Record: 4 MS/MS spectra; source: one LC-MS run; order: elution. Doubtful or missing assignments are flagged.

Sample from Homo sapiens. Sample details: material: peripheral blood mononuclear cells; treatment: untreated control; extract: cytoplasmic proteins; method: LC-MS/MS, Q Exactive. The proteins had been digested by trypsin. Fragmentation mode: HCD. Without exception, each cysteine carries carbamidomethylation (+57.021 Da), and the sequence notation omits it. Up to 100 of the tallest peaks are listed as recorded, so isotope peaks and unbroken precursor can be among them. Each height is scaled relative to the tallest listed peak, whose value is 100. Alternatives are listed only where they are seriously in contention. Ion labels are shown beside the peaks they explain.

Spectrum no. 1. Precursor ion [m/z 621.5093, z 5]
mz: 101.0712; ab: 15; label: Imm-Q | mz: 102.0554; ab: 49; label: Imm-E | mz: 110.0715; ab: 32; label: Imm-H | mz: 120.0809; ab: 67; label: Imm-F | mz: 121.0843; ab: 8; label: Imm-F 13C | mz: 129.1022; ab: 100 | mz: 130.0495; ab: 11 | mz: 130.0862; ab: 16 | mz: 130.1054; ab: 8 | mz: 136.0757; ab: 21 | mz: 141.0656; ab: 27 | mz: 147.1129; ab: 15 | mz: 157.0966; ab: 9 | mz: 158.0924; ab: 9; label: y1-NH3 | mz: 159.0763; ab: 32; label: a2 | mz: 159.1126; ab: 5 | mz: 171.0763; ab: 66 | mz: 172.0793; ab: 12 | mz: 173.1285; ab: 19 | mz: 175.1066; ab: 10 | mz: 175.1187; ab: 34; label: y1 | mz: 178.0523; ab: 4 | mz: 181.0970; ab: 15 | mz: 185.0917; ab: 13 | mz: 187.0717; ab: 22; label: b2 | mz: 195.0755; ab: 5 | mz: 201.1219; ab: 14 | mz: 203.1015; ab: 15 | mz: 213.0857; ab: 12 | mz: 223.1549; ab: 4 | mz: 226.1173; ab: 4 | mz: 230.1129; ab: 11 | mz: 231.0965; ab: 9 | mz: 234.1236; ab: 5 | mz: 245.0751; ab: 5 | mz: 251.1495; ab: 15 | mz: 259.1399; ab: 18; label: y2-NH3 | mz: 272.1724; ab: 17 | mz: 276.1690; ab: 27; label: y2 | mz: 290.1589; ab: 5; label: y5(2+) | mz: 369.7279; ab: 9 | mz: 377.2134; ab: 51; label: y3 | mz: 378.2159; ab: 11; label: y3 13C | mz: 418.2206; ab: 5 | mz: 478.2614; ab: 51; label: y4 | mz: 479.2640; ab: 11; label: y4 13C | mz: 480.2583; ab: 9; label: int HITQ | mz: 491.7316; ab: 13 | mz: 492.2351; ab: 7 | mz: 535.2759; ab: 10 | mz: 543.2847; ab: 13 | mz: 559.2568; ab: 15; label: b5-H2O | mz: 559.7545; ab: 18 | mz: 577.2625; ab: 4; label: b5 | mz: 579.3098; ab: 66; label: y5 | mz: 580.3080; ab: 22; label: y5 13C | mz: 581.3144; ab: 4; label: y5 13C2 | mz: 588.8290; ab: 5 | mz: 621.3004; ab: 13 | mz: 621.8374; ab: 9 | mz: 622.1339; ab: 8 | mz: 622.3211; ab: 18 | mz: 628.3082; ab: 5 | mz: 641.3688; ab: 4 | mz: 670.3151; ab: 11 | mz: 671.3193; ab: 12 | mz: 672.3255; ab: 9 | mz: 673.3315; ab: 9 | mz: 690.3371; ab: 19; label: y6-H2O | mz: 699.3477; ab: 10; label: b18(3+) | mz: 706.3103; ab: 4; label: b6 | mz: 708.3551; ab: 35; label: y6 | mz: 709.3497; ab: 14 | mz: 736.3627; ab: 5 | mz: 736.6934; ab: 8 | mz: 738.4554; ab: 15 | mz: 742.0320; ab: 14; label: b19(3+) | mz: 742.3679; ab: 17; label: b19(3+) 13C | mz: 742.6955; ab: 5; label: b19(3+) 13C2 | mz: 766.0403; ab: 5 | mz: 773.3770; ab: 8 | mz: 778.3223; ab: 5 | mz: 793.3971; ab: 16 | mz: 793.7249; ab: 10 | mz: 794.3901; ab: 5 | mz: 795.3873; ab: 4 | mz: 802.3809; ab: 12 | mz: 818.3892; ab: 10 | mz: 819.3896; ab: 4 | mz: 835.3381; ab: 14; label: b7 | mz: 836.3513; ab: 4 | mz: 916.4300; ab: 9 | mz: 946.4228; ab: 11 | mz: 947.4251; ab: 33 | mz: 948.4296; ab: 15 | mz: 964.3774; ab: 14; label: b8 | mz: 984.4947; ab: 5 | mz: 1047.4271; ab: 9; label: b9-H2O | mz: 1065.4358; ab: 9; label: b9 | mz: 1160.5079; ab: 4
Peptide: GEFKDEEETVTTKHIHITQATETTTTR [99%]

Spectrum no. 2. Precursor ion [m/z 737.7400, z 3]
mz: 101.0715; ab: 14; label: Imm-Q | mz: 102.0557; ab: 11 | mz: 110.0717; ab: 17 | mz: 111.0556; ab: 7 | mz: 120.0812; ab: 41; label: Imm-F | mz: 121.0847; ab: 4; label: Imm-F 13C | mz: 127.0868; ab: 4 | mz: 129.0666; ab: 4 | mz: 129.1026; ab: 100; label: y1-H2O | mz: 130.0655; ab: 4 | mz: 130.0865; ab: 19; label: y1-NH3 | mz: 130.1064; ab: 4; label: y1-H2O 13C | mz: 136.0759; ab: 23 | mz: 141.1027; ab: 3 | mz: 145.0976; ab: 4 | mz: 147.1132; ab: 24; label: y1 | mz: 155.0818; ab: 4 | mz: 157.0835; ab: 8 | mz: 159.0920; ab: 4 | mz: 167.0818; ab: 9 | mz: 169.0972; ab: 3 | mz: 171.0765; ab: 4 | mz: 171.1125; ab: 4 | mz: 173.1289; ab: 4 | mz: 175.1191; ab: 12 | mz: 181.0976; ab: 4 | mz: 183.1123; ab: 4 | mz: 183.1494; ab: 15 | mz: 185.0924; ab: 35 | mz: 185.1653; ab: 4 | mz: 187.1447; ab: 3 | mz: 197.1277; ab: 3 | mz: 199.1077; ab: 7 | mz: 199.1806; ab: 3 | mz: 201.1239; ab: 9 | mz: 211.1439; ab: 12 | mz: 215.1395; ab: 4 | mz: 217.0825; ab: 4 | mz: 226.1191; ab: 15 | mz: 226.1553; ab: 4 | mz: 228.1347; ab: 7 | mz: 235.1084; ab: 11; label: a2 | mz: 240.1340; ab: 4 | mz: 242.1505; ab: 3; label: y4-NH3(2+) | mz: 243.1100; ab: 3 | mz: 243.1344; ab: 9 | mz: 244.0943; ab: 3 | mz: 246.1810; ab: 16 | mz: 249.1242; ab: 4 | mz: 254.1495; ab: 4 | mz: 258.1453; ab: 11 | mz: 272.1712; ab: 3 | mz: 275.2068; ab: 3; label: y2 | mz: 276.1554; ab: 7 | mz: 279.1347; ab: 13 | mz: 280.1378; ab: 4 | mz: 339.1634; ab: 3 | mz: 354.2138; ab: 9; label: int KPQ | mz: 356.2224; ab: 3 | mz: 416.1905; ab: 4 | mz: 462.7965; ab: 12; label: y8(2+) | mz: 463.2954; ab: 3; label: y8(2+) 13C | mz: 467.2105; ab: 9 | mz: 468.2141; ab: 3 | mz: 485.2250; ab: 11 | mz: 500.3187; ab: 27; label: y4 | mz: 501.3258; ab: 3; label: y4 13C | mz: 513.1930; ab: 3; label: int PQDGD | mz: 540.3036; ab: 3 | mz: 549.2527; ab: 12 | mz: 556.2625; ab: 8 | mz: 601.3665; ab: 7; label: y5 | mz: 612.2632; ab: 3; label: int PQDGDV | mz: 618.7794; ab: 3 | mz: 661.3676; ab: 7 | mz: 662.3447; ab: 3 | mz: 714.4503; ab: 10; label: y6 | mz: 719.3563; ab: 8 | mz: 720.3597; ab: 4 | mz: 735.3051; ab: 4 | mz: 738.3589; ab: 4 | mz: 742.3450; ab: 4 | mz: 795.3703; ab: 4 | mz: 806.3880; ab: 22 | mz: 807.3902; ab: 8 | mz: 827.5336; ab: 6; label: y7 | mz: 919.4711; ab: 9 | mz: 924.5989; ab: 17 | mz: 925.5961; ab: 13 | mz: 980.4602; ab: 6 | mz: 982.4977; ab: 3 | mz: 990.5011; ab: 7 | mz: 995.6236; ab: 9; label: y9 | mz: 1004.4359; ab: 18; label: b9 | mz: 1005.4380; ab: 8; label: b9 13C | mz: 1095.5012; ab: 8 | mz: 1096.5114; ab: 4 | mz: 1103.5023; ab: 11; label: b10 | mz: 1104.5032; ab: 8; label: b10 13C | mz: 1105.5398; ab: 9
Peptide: N[Deamidated]FTKPQDGDVIAPLITPQKK [90%] or NFTKPQ[Deamidated]DGDVIAPLITPQKK [10%]
The site of the modification is ambiguous.

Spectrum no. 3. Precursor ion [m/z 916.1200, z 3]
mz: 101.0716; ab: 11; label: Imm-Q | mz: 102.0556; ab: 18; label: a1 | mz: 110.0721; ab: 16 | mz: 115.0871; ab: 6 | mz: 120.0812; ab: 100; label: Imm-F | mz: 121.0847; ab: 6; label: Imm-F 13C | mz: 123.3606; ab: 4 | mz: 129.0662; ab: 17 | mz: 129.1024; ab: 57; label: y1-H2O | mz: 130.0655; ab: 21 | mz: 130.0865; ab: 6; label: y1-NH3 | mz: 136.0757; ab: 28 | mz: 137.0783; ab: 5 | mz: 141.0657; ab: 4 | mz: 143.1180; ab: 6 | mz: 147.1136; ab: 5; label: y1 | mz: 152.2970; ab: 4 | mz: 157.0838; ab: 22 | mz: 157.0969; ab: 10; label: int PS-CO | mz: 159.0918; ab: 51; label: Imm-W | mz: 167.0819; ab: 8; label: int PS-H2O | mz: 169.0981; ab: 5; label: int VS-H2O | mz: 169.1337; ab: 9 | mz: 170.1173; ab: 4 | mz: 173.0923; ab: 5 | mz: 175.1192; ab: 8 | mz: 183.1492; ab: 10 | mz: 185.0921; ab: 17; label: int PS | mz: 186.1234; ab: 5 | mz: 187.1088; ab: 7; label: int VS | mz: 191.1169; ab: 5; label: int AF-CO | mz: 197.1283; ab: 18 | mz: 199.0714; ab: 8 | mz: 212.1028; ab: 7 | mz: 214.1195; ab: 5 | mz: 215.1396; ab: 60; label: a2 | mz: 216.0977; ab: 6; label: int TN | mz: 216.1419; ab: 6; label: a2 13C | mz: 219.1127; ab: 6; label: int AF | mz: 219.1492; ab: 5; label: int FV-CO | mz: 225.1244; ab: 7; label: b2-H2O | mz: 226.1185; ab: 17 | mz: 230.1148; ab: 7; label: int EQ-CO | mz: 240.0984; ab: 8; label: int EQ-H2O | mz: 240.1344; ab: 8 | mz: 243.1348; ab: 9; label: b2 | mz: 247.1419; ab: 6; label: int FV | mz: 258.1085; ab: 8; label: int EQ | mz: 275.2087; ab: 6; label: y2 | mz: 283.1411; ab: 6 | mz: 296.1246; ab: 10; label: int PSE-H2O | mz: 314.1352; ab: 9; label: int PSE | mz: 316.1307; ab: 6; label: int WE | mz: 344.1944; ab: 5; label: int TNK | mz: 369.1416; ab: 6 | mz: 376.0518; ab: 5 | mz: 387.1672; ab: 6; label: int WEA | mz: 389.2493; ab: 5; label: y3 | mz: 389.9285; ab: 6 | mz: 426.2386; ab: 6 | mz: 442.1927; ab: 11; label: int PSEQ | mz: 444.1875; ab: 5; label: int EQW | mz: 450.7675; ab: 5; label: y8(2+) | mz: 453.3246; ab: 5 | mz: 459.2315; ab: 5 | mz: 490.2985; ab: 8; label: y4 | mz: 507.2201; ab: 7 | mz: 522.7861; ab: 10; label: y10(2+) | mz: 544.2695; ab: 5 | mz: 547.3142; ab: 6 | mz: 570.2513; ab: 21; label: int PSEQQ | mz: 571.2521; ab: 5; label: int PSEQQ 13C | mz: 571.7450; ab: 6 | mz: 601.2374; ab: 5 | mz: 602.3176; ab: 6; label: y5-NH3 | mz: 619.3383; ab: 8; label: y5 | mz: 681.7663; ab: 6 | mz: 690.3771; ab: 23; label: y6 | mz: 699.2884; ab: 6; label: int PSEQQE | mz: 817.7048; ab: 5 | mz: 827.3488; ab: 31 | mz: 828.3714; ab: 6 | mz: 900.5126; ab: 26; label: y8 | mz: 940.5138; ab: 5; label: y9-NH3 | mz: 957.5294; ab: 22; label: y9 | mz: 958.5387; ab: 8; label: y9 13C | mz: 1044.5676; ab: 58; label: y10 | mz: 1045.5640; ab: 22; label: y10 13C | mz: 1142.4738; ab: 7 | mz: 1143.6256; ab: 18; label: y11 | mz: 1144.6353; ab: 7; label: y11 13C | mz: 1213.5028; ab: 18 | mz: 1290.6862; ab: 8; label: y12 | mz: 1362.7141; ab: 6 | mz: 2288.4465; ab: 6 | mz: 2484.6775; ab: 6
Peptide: ELPSEQQEQWEAFVSGPLAETNKK at M+1 [90%]

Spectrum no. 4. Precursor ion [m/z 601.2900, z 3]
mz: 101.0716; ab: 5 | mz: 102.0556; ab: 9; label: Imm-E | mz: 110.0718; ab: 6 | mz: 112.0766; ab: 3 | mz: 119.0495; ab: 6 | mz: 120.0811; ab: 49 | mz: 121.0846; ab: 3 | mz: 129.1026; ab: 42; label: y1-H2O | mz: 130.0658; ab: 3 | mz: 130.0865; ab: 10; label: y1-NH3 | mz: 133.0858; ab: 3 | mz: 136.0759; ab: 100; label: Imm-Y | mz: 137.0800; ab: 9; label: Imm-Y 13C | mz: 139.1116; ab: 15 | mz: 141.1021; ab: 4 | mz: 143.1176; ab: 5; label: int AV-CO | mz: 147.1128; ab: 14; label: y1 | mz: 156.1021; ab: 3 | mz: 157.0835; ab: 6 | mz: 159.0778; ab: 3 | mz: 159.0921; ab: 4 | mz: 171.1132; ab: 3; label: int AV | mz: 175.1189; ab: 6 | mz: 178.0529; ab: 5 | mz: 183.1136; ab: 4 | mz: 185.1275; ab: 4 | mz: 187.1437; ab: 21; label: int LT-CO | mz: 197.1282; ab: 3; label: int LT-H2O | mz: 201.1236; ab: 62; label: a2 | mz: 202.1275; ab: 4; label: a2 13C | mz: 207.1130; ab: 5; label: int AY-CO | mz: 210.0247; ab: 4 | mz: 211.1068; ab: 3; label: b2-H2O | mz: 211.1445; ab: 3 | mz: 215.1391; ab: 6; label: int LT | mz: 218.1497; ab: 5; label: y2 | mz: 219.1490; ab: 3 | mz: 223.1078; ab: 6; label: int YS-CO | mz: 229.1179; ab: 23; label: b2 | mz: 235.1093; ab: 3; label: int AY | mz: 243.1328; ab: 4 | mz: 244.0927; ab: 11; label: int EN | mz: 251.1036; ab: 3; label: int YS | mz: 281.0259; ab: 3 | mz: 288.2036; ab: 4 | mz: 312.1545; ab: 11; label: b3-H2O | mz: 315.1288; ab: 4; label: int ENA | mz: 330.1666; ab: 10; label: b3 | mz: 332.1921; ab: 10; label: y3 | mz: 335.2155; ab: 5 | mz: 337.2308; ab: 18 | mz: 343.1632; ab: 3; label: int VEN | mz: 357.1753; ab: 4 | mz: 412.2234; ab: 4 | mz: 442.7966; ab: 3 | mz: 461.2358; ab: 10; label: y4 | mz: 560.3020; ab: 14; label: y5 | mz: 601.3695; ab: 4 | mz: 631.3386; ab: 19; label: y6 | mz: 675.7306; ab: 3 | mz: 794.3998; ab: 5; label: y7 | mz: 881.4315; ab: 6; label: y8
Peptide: DLTLDQ[Deamidated]AYSYAVENAK [75%] or DLTLDQAYSYAVENAK at M+1 [25%]
The extra dalton could be deamidation or an isotope peak.